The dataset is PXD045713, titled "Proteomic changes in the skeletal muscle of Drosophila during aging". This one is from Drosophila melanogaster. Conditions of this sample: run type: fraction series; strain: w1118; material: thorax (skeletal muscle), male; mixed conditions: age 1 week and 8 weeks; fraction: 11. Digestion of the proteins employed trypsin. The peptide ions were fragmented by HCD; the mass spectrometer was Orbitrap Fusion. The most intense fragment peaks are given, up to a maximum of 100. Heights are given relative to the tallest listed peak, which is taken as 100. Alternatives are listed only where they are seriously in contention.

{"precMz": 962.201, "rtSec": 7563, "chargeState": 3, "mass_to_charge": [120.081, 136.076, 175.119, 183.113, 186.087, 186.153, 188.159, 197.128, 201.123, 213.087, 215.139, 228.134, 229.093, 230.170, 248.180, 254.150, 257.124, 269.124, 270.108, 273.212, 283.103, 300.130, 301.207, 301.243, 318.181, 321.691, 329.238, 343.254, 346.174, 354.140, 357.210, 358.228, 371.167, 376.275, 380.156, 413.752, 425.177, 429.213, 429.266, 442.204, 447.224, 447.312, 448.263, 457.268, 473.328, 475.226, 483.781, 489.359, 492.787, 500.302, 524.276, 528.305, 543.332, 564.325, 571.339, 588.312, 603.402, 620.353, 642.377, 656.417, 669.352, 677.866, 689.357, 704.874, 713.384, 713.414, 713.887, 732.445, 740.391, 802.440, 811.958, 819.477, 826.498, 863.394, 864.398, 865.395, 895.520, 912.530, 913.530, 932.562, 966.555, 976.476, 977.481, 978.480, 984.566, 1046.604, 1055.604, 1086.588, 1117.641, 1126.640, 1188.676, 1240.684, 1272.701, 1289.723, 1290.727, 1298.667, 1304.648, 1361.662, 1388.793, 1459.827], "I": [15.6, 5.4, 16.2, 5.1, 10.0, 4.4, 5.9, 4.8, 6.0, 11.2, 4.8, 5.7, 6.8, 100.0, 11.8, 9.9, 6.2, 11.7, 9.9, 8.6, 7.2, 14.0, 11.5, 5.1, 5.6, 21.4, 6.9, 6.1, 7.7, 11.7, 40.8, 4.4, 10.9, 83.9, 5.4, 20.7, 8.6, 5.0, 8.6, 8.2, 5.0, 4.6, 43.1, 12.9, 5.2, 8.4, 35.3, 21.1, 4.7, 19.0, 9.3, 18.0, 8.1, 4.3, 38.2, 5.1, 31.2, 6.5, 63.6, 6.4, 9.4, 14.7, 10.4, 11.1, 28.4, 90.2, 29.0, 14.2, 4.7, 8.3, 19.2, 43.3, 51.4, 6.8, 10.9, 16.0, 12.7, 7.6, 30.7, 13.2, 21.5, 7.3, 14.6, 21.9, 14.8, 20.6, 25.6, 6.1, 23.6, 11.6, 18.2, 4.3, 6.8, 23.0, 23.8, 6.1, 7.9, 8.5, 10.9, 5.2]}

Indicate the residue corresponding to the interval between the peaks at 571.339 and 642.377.
The two peaks differ by 71.038; this matches alanine (A), residue mass 71.037.

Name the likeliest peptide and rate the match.
1) [TMT6plex]-GAAAAAALSAAANNAAVTAANLSENIK[TMT6plex]	firm

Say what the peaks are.
376.275 y1 +K[TMT6plex]; 489.359 y2 +I; 603.402 y3 +N; 732.445 y4 +E; 819.477 y5 +S; 932.562 y6 +L; 1046.604 y7 +N; 1117.641 y8 +A; 1188.676 y9 +A; 1289.723 y10 +T; 1388.793 y11 +V; 1459.827 y12 +A; 1086.588 y20²⁺; 358.228 b2 +[TMT6plex]-GA; 429.266 b3 +A; 500.302 b4 +A; 571.339 b5 +A; 642.377 b6 +A; 713.414 b7 +A; 826.498 b8 +L; 913.530 b9 +S; 984.566 b10 +A; 1055.604 b11 +A; 1126.640 b12 +A; 1240.684 b13 +N; 1272.701 y10-NH3; 895.520 b9-H2O; 966.555 b10-H2O; 183.113 LS-H2O internal; 186.087 AN internal; 201.123 LS internal; 228.134 NL internal; 229.093 NN internal; 257.124 AAN internal; 300.130 ANN internal; 371.167 AANN internal; 230.170 intact tag; 1290.727 y10+i